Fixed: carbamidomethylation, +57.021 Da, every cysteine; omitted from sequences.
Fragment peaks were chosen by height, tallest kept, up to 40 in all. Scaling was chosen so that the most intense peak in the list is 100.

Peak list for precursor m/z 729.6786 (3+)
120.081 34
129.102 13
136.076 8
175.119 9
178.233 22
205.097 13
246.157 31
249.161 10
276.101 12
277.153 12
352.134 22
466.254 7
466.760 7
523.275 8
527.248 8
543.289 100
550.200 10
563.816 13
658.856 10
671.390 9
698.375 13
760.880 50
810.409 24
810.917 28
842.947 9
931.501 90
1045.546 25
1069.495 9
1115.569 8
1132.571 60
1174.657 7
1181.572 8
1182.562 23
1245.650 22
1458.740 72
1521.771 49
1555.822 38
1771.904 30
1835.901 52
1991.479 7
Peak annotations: 120.081 [imm. F], 136.076 [imm. Y], 175.119 [y1], 205.097 [b2], 246.157 [y2], 276.101 [int GM(ox)A], 352.134 [b3], 466.254 [y8^2], 466.760 [y8^2 M+1], 523.275 [y9^2], 543.289 [y5], 550.200 [b5-18], 658.856 [y12^2], 671.390 [y6], 760.880 [y14^2], 810.409 [y15^2], 810.917 [y15^2 M+1], 931.501 [y8], 1045.546 [y9], 1132.571 [y10], 1245.650 [y11], 1555.822 [y15-64], 1771.904 [y17-64], 1835.901 [y17]
Proposed peptide: FGM(ox)SEVGM(ox)ALSNPYKPAEAR
Certainty: 0.99
Also possible: n/a
Precursor error: +0.2 ppm
Share of listed intensity explained: 71%
Source protein: Acyl-CoA synthetase family member 3, mitochondrial (LOC113494291, A0A7E5VJJ2)
Residues: 388-407
Neutral mass: 2186.014 Da

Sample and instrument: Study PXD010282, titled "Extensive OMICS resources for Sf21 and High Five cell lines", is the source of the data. The study's record names Spodoptera frugiperda and Trichoplusia ni. Experimental condition: strain: High Five; material: cells; extract: tryptic peptides, high pH reversed-phase prefractionated; method: MaxQuant Andromeda peak list, HCD FTMS. The proteins had been digested by trypsin. Where isotope peaks gave a fragment's charge, it was converted to its singly charged m/z.